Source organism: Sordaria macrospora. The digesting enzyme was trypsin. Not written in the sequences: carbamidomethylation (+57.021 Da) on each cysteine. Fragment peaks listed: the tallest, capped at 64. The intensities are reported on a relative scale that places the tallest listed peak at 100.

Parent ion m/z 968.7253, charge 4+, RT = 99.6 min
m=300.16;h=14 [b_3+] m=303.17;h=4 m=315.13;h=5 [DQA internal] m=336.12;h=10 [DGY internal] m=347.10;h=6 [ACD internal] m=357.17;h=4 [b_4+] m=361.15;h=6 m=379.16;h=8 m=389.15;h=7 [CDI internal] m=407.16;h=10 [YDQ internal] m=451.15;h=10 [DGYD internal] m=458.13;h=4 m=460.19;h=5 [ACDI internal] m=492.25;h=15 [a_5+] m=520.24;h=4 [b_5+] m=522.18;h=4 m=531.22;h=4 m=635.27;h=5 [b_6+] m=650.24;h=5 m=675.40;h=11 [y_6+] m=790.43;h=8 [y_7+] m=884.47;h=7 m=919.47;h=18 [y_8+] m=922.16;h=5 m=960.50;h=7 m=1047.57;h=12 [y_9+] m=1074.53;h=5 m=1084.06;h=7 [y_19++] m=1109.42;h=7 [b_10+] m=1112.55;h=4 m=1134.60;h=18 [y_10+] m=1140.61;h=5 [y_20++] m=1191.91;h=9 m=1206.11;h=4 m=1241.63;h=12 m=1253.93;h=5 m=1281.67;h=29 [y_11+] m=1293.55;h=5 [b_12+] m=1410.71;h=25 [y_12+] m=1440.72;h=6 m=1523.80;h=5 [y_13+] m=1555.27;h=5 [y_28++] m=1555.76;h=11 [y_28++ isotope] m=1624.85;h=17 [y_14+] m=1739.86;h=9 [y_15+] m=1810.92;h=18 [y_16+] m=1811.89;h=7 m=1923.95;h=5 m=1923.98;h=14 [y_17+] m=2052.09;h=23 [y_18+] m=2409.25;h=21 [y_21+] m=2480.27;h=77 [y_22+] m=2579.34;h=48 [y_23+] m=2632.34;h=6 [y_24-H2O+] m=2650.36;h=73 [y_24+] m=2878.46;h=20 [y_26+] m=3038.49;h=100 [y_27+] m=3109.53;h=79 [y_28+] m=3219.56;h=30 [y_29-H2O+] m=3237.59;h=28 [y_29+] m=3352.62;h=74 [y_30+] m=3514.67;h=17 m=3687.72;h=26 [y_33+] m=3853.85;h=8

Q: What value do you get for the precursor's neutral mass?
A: Computed: 3870.872 Da. Method: (m/z − 1.00728) × 4.

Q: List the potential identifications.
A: IADGYDQACDIAVAELDKIADTIEFSKEDTTNLVK 0.99

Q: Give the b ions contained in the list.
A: b3, b4, b5, b6, b10 and b12.

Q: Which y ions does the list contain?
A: y6, y7, y8, y9, y10, y11, y12, y13, y14, y15, y16, y17, y18, y19, y20, y21, y22, y23, y24, y26, y27, y28, y29, y30 and y33.

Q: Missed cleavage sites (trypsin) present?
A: Cleavage did not occur after K18 and K27; the total is 2.